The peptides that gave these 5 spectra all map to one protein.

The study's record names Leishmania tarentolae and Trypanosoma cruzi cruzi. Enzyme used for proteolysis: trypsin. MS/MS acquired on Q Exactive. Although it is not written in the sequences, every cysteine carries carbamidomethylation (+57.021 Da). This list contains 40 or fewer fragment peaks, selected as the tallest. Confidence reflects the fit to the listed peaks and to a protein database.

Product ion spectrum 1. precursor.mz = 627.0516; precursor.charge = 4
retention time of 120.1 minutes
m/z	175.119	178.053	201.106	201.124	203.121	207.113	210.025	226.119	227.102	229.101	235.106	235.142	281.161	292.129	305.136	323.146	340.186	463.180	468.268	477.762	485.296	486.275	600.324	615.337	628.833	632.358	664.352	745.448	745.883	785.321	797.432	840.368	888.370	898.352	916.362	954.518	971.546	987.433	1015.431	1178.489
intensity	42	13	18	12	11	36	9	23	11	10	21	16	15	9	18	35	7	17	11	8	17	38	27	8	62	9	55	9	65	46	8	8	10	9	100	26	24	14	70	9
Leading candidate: GQHPSYDMVYAGPMPEIFPGRR - 99%
Peak assignments: y1 175.119 | internal PM-CO 201.106 | internal YA-CO 207.113 | internal AGP 226.119 | internal PE 227.102 | internal PM 229.101 | internal YA 235.106 | internal YAG 292.129 | b3-H2O 305.136 | b3 323.146 | internal PEI 340.186 | internal PSYD 463.180 | y4-NH3 468.268 | y8-NH3++ 477.762 | y4 485.296 | y8++ 486.275 | y10++ 600.324 | y5-NH3 615.337 | y11++ 628.833 | y5 632.358 | y12++ 664.352 | y6 745.448 | y13++ 745.883 | b7 785.321 | a8 888.370 | b8-H2O 898.352 | b8 916.362 | y8-NH3 954.518 | y8 971.546 | a9 987.433 | b9 1015.431 | b10 1178.489

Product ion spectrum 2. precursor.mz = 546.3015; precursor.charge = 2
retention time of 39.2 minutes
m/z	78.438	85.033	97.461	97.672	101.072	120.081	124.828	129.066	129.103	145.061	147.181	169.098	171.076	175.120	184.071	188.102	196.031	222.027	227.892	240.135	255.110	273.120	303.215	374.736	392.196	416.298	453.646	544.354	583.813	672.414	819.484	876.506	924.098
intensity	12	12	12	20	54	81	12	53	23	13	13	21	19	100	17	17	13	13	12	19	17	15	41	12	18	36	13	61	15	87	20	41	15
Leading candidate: AGSGFQQLKR - 99%
Peak assignments: a2 101.072 | immonium F 120.081 | b2 129.066 | internal GS 145.061 | y1 175.120 | a3 188.102 | b4-H2O 255.110 | b4 273.120 | y2 303.215 | y3 416.298 | y4 544.354 | y5 672.414 | y6 819.484 | y7 876.506

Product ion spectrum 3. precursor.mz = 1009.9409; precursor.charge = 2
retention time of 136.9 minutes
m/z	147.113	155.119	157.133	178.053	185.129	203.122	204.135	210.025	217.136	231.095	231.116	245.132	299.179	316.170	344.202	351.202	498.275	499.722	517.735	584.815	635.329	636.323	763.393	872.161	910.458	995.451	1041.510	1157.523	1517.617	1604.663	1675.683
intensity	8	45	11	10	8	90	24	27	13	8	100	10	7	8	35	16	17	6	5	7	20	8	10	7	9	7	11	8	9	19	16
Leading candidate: VMLASDDMDMFQHFFGK - 99%
Peak assignments: y1 147.113 | internal LA-CO 157.133 | internal LA 185.129 | a2 203.122 | y2 204.135 | internal ML-CO 217.136 | b2 231.116 | internal ML 245.132 | internal MLA 316.170 | b3 344.202 | y3 351.202 | y4 498.275 | y5 635.329 | y6 763.393 | y7 910.458 | y8 1041.510 | y12 1517.617 | y13 1604.663 | y14 1675.683

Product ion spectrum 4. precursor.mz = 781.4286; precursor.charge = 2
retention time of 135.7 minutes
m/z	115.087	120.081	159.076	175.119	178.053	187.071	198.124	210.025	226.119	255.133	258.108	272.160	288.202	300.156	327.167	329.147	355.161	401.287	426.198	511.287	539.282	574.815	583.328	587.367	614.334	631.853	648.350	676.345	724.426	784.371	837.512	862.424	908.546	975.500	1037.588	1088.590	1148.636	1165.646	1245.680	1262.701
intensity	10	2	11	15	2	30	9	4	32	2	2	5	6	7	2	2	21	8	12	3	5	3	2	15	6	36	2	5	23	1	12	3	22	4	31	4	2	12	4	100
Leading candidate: DAIPQEALHWLLR - 99%
Peak assignments: a2 159.076 | y1 175.119 | b2 187.071 | internal PQ-CO 198.124 | internal PQ 226.119 | internal QE 258.108 | a3 272.160 | y2 288.202 | b3 300.156 | internal QEA 329.147 | internal PQE 355.161 | y3 401.287 | internal PQEA 426.198 | internal PQEAL 539.282 | y9-NH3++ 574.815 | y9++ 583.328 | y4 587.367 | y10++ 631.853 | internal PQEALH 676.345 | y5 724.426 | y6 837.512 | y7 908.546 | y8 1037.588 | y9 1165.646 | y10-NH3 1245.680 | y10 1262.701

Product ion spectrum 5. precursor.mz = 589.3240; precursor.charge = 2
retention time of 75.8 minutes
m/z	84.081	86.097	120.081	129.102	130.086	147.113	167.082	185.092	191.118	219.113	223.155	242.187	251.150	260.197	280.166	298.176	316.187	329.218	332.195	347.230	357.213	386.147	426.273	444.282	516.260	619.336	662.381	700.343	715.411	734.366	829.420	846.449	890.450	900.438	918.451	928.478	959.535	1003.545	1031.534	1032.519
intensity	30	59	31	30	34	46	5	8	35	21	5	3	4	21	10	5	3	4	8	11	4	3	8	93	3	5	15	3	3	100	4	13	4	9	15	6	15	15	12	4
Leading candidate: AFIMRDPSLK - 99%
Peak assignments: immonium K-NH3 84.081 | immonium L/I 86.097 | immonium F 120.081 | y1-H2O 129.102 | y1-NH3 130.086 | y1 147.113 | internal PS-H2O 167.082 | internal PS 185.092 | a2 191.118 | b2 219.113 | y2-H2O 242.187 | y2 260.197 | internal PSL-H2O 280.166 | internal PSL 298.176 | y3-H2O 329.218 | b3 332.195 | y3 347.230 | y4-H2O 426.273 | y4 444.282 | internal IMRD 516.260 | b5 619.336 | y6 715.411 | b6 734.366 | y7-NH3 829.420 | y7 846.449 | a8 890.450 | b8-H2O 900.438 | b8 918.451 | y8 959.535 | a9 1003.545 | b9 1031.534

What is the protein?
Uncharacterized protein (LtaPh_2409100, A0A640KI98, Leishmania tarentolae).

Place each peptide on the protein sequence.
AFIMRDPSLK (17-26), AGSGFQQLKR (30-39), DAIPQEALHWLLR (152-164), VMLASDDMDMFQHFFGK (301-317), GQHPSYDMVYAGPMPEIFPGRR (765-786).

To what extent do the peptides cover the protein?
A total of 72 of 811 residues (9%).